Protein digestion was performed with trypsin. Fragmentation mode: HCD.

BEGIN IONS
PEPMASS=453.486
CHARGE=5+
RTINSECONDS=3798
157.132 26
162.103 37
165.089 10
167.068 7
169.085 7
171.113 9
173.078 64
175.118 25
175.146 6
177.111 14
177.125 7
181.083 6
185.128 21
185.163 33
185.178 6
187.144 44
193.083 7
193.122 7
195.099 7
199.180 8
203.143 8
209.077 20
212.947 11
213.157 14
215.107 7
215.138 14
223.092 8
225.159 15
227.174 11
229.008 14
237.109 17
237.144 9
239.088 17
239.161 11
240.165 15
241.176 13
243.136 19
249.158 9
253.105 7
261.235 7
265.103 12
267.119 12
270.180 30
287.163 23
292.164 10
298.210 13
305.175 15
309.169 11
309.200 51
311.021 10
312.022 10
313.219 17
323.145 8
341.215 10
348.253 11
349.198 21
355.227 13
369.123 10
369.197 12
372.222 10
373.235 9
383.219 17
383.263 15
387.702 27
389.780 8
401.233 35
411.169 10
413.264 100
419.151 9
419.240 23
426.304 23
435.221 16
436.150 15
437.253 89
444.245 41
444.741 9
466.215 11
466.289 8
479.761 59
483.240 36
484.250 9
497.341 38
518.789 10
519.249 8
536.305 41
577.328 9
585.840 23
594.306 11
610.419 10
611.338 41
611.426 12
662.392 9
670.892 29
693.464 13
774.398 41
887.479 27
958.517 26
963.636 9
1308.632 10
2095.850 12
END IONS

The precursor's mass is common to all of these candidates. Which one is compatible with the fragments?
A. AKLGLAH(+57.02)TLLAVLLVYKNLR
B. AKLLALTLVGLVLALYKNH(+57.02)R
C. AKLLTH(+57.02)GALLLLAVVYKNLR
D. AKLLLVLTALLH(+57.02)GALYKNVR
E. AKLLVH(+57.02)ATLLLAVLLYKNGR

The answer is B.

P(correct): 90%
Peaks accounted for:
ion	m/z
y1+	175.118
y2+	369.197
y3+	483.240
y4+	611.338
y5+	774.398
y5++	387.702
y6+	887.479
y6++	444.245
y7+	958.517
y7++	479.761
y8++	536.305
y9++	585.840
y11++	670.892
b3+	313.219
b4+	426.304
b5+	497.341
b6+	610.419
y3-NH3+	466.215
y4-NH3+	594.306
y9-NH3++	577.328
b5-H2O++	240.165
b7-H2O+	693.464
internal LVG	270.180
internal LLA	298.210
internal LVGL	383.263